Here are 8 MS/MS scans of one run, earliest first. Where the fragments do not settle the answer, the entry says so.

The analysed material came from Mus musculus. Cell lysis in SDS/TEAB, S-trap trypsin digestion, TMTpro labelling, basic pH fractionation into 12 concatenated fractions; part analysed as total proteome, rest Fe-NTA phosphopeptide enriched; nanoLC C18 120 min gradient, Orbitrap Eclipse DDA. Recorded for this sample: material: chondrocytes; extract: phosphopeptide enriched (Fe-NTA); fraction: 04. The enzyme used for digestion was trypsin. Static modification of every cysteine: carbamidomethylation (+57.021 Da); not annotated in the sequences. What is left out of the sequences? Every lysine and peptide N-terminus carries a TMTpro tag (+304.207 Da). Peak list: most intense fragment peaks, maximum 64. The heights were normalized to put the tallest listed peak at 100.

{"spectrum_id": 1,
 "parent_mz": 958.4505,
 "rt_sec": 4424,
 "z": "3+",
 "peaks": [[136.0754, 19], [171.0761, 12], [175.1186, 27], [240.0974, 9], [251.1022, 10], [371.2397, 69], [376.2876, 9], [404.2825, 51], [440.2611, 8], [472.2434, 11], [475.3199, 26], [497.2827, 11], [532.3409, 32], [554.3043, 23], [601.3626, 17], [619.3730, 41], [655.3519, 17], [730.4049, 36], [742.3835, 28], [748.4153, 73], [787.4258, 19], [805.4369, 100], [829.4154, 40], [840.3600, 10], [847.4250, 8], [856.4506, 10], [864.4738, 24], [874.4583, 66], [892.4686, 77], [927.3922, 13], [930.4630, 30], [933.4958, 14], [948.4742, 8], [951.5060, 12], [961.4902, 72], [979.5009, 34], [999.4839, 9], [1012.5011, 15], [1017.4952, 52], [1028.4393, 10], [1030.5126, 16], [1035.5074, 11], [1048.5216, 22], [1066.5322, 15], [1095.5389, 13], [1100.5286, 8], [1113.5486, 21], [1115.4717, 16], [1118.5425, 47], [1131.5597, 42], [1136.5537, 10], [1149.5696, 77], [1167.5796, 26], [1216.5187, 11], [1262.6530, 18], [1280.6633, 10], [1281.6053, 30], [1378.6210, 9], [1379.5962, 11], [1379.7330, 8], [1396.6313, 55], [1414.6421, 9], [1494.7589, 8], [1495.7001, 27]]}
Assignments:
175.1186,y1
371.2397,y3
840.3600,y8
927.3922,y9
1028.4393,y10
1115.4717,y11
1216.5187,y12
404.2825,b1
475.3199,b2
532.3409,b3
619.3730,b4
748.4153,b5
805.4369,b6
892.4686,b7
979.5009,b8
1066.5322,b9
1167.5796,b10
1280.6633,b11
1379.7330,b12
1494.7589,b13
440.2611,y4-H3PO4
497.2827,y5-H3PO4
554.3043,y6-H3PO4
655.3519,y7-H3PO4
742.3835,y8-H3PO4
829.4154,y9-H3PO4
930.4630,y10-H3PO4
1017.4952,y11-H3PO4
1118.5425,y12-H3PO4
1281.6053,y13-H3PO4
1396.6313,y14-H3PO4
1495.7001,y15-H3PO4
601.3626,b4-H2O
730.4049,b5-H2O
787.4258,b6-H2O
874.4583,b7-H2O
961.4902,b8-H2O
1048.5216,b9-H2O
1149.5696,b10-H2O
1262.6530,b11-H2O
376.2876,a1
864.4738,a7
951.5060,a8
136.0754,immonium Y
Best candidate: VAGSEGSSSTLVDYTSTSSTGGS(ph)PVR
Conf.: near certain
Precursor mass error: -0.1 ppm | Precursor neutral mass: 2872.330 Da

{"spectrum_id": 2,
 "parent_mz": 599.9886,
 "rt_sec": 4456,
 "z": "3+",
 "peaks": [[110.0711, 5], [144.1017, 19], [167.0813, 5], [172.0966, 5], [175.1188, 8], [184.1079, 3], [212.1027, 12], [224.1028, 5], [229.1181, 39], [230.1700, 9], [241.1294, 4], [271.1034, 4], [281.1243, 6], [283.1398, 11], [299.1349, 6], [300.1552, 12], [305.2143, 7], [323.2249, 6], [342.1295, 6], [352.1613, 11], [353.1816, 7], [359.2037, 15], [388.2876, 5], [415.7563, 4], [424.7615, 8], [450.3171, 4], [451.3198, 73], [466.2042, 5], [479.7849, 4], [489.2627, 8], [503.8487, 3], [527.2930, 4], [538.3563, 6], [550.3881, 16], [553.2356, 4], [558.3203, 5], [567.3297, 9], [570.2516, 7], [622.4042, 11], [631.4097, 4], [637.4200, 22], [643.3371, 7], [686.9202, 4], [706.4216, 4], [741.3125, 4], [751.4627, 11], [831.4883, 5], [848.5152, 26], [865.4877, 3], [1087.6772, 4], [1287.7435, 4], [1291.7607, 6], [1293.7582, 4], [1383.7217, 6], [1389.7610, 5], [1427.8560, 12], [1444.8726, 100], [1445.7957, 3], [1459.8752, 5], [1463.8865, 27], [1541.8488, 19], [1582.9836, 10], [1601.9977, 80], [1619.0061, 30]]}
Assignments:
175.1188,y1
359.2037,y3
503.8487,b4^2+
527.2930,y5-H3PO4
538.3563,b5-H3PO4^2+
567.3297,precursor-H3PO4^3+
305.2143,intact tag
Best candidate: KLGVS(ph)VS(ph)PSR
Conf.: very likely
Precursor mass error: -0.5 ppm | Precursor neutral mass: 1796.944 Da

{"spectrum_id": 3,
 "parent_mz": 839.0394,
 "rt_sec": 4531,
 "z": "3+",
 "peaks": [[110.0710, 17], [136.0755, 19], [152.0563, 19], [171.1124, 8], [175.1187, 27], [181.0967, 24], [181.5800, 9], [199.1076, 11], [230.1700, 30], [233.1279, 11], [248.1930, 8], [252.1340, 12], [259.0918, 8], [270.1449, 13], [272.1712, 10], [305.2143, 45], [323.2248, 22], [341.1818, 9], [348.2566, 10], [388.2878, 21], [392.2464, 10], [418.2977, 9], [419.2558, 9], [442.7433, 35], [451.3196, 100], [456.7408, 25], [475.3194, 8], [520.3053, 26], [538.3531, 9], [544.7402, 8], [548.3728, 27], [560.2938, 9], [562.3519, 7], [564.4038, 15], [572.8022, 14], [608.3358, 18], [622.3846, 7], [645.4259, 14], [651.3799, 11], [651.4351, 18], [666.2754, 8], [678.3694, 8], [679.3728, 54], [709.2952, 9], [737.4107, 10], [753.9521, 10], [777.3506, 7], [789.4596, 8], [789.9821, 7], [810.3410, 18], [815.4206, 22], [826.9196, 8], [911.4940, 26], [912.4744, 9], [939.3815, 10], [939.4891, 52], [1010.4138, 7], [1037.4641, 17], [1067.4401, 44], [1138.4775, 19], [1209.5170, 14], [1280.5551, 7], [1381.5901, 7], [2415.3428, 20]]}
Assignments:
175.1187,y1
709.2952,y6
810.3410,y7
939.3815,y8
1010.4138,y9
1067.4401,y10
1138.4775,y11
1209.5170,y12
1280.5551,y13
1381.5901,y14
392.2464,b1
777.3506,b4
1037.4641,b6
608.3358,b3-H3PO4
679.3728,b4-H3PO4
939.4891,b6-H3PO4
252.1340,int(PTA-H2O)
270.1449,int(PTA)
341.1818,int(PTAA)
136.0755,immonium Y
305.2143,intact tag
Best candidate: SFS(ph)APYPTAAAGAETCSSAER
Conf.: near certain
Precursor mass error: -3.8 ppm | Precursor neutral mass: 2514.096 Da

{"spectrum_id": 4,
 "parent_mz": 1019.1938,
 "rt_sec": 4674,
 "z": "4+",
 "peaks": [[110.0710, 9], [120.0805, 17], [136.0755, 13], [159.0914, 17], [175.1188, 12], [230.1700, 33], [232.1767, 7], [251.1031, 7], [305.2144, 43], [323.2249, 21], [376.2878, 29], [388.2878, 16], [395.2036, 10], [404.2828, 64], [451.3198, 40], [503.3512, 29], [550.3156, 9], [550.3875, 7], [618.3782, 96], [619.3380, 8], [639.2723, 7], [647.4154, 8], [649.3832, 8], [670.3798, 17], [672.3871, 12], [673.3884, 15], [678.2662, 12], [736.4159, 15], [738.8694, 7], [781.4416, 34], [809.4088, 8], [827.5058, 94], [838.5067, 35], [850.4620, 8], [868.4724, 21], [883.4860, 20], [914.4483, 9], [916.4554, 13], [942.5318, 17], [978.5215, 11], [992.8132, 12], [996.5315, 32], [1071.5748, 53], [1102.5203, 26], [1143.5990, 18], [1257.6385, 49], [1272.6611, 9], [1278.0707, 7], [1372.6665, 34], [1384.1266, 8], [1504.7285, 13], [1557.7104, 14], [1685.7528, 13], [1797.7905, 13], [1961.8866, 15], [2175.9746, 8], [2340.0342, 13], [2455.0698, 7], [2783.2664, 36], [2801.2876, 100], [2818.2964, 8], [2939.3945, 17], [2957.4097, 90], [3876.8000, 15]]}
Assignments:
175.1188,y1
838.5067,y5
550.3156,b3
649.3832,b4
736.4159,b5
883.4860,b6
120.0805,immonium F
159.0914,immonium W
305.2144,intact tag
Best candidate: STGVSFWT(ph)QDS(ph)DENEQERQSDTEDGSSKR
Conf.: long shot
Competing matches: STGVSFWTQDS(ph)DENEQERQS(ph)DTEDGSSKR - long shot; STGVSFWT(ph)QDSDENEQERQS(ph)DTEDGSSKR - long shot; STGVSFWTQDSDENEQERQS(ph)DT(ph)EDGSSKR - long shot
Precursor neutral mass: 4072.746 Da

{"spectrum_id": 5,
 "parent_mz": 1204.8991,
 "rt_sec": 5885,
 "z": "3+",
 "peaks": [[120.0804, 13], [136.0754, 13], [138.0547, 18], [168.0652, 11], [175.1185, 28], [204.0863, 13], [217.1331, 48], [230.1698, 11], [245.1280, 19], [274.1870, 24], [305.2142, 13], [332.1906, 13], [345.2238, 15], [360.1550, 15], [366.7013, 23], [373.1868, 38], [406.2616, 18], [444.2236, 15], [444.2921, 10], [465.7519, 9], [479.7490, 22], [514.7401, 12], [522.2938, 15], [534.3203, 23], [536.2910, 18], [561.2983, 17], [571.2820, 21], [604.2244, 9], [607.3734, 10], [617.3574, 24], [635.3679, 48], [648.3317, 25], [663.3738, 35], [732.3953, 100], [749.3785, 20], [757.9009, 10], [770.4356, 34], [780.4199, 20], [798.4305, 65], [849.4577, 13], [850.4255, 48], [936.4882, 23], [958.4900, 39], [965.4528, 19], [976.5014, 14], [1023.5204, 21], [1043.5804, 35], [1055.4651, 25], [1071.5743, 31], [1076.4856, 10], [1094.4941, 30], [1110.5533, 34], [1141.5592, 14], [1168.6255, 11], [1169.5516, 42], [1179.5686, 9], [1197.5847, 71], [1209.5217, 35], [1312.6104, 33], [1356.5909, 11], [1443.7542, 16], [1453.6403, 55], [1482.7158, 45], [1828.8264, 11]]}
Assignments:
175.1185,y1
345.2238,y3
444.2921,y4
849.4577,y8
936.4882,y9
1023.5204,y10
1110.5533,y11
1197.5847,y12
1312.6104,y13
1482.7158,y15
1828.8264,y19
663.3738,b3
332.1906,b3^2+
1169.5516,b7
1094.4941,b18^2+
1179.5686,y12-H2O
732.3953,b4-H3PO4
366.7013,b4-H3PO4^2+
958.4900,b6-H3PO4
479.7490,b6-H3PO4^2+
1071.5743,b7-H3PO4
536.2910,b7-H3PO4^2+
1168.6255,b8-H3PO4
1443.7542,b10-H3PO4
757.9009,b11-H3PO4^2+
1141.5592,a7
217.1331,int(PF-CO)
245.1280,int(PF)
373.1868,int(PFQ)
444.2236,int(PFQA)
120.0804,immonium F
305.2142,intact tag
Best candidate: RSDS(ph)PEIPFQAATGSSDGLDSSSSGNSFVGLR
Conf.: near certain
Precursor mass error: +1.5 ppm | Precursor neutral mass: 3611.675 Da

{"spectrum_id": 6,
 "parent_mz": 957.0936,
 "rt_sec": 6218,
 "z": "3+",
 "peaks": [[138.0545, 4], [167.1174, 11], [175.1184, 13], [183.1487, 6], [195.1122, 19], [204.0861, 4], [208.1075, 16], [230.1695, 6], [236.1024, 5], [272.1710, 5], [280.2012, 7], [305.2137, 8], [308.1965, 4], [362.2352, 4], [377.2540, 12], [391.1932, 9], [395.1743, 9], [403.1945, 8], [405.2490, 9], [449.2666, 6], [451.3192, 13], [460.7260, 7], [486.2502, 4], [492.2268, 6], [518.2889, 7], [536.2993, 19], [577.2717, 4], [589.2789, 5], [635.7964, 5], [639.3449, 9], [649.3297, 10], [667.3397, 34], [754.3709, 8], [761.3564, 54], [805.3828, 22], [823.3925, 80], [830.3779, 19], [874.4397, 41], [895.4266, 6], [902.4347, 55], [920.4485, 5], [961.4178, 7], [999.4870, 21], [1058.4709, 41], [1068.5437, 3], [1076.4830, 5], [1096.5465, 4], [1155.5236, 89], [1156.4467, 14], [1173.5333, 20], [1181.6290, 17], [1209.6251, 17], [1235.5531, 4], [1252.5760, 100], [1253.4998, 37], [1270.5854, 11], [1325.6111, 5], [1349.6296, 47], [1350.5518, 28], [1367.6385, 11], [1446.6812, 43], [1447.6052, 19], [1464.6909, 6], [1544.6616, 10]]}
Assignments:
175.1184,y1
391.1932,y3
577.2717,y4
761.3564,y6
1156.4467,y9
1253.4998,y10
1350.5518,y11
1447.6052,y12
1544.6616,y13
362.2352,b1
449.2666,b2
536.2993,b3
667.3397,b4
754.3709,b5
1325.6111,b10
830.3779,y7-H3PO4
961.4178,y8-H3PO4
1155.5236,y10-H3PO4
1252.5760,y11-H3PO4
1349.6296,y12-H3PO4
1446.6812,y13-H3PO4
518.2889,b3-H2O
649.3297,b4-H2O
823.3925,b6-H3PO4
920.4485,b7-H3PO4
639.3449,a4
167.1174,int(PP-CO)
195.1122,int(PP)
308.1965,int(PPL)
405.2490,int(PPPL)
305.2137,intact tag
Best candidate: GSSMSS(ph)PPPLPPPPPMS(ph)PSWSER
Conf.: near certain
Precursor mass error: +0.0 ppm | Precursor neutral mass: 2868.259 Da

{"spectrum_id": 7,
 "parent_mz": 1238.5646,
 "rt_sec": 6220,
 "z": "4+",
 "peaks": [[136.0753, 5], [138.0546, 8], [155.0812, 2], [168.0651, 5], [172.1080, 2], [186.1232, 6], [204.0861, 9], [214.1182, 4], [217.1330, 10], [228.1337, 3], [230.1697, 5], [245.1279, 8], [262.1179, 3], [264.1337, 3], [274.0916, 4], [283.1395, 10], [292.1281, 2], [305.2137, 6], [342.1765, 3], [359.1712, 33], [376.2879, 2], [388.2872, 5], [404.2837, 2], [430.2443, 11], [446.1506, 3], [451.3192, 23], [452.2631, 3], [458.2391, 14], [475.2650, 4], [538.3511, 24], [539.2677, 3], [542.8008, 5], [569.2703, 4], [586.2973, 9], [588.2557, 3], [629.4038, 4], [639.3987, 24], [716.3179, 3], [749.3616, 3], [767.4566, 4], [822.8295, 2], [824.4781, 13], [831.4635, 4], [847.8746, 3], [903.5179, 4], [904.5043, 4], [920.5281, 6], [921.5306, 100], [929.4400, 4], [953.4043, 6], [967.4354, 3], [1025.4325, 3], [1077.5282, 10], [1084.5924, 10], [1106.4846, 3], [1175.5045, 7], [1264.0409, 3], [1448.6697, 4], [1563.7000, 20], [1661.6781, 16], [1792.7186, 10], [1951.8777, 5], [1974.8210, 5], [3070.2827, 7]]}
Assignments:
451.3192,y1
538.3511,y2
639.3987,y3
767.4566,y4
824.4781,y5
921.5306,y6
1084.5924,y7
542.8008,y7^2+
404.2837,b1
929.4400,b5
1175.5045,b7
588.2557,b7^2+
716.3179,b9^2+
1661.6781,b11
1792.7186,b12
953.4043,b13^2+
1025.4325,b15^2+
903.5179,y6-H2O
904.5043,y6-NH3
452.2631,y6-H2O^2+
629.4038,b3-H3PO4
831.4635,b5-H3PO4
1077.5282,b7-H3PO4
539.2677,b7-H3PO4^2+
1448.6697,b10-H3PO4
1563.7000,b11-H3PO4
822.8295,b11-NH3^2+
847.8746,b12-H3PO4^2+
1974.8210,b14-H2O
1951.8777,b15-H3PO4
1106.4846,b17-H3PO4^2+
1264.0409,b20-H3PO4^2+
376.2879,a1
155.0812,int(PG)
186.1232,int(NV-CO)
214.1182,int(NV)
217.1330,int(PF-CO)
228.1337,int(VQ)
245.1279,int(PF)
262.1179,int(FN)
264.1337,int(QY-CO)
283.1395,int(PGQ)
292.1281,int(QY)
342.1765,int(NVQ)
359.1712,int(PFN)
446.1506,int(SEND)
458.2391,int(PFNV)
586.2973,int(PFNVQ)
749.3616,int(PFNVQY)
136.0753,immonium Y
305.2137,intact tag
Best candidate: VRS(ph)SDMDQQDDMLSGMENSNVSENDIPFNVQYPGQTSK
Conf.: likely
Competing matches: VRSS(ph)DMDQQDDMLSGMENSNVSENDIPFNVQYPGQTSK - long shot
Precursor neutral mass: 4950.229 Da

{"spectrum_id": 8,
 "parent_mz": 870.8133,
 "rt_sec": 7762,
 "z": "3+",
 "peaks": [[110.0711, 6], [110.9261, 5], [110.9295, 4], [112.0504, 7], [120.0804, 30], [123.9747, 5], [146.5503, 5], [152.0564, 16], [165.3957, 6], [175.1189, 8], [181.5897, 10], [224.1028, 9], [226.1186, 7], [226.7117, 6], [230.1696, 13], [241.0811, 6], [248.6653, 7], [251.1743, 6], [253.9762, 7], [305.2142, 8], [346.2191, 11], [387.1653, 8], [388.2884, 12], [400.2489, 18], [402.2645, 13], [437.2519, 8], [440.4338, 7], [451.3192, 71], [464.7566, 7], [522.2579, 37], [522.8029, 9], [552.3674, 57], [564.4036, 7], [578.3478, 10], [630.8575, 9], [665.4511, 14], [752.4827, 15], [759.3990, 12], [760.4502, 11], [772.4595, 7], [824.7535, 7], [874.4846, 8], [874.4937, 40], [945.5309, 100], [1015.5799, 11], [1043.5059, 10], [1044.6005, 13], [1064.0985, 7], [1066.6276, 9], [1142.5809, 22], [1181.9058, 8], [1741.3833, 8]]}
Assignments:
451.3192,y1
552.3674,y2
665.4511,y3
752.4827,y4
578.3478,b3
1043.5059,b7
1142.5809,b8
760.4502,b5-H3PO4
874.4937,b6-H3PO4
945.5309,b7-H3PO4
1044.6005,b8-H3PO4
305.2142,intact tag
Best candidate: ATTLS(ph)NAVSSLASTGLSLTK
Conf.: very likely
Precursor mass error: +0.3 ppm | Precursor neutral mass: 2609.418 Da